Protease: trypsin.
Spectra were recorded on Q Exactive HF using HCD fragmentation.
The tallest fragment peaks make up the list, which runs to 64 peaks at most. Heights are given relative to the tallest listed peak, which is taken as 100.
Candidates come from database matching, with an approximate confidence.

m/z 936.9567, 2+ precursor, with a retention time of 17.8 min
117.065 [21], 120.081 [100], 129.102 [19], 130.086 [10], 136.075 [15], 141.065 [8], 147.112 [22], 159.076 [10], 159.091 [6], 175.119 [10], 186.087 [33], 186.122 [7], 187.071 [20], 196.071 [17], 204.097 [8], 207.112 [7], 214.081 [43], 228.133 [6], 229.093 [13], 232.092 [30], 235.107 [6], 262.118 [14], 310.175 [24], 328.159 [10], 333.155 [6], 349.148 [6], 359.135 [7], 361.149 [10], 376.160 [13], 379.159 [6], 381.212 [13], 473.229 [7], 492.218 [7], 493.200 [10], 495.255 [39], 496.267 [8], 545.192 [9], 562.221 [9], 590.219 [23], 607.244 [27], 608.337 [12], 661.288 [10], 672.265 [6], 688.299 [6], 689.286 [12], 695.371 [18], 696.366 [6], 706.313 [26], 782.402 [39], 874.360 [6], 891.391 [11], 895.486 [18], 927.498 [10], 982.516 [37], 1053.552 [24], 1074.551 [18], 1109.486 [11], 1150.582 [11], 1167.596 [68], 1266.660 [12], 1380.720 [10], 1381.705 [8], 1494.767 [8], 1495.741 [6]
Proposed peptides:
1. (cam)-SSFNNVNASISSINAYK (confidence 55%)
Peaks accounted for: 117.07 (a1), 120.08 (immonium F), 129.10 (y1-18), 130.09 (y1-17), 136.08 (immonium Y), 141.07 (internal AS-18), 147.11 (y1), 159.08 (internal AS), 186.09 (internal NA), 204.10 (a2), 207.11 (internal SF-28), 214.08 (b2-18), 228.13 (internal IN), 229.09 (internal NN), 232.09 (b2), 235.11 (internal SF), 262.12 (internal FN), 310.18 (y2), 328.16 (internal NNV), 349.15 (internal SFN), 361.15 (b3-18), 376.16 (internal FNN), 379.16 (b3), 381.21 (y3), 493.20 (b4), 495.26 (y4), 590.22 (b5-17), 607.24 (b5), 608.34 (y5), 688.30 (b6-18), 689.29 (b6-17), 695.37 (y6), 706.31 (b6), 782.40 (y7), 874.36 (b8-17), 891.39 (b8), 895.49 (y8), 982.52 (y9), 1053.55 (y10), 1167.60 (y11), 1266.66 (y12)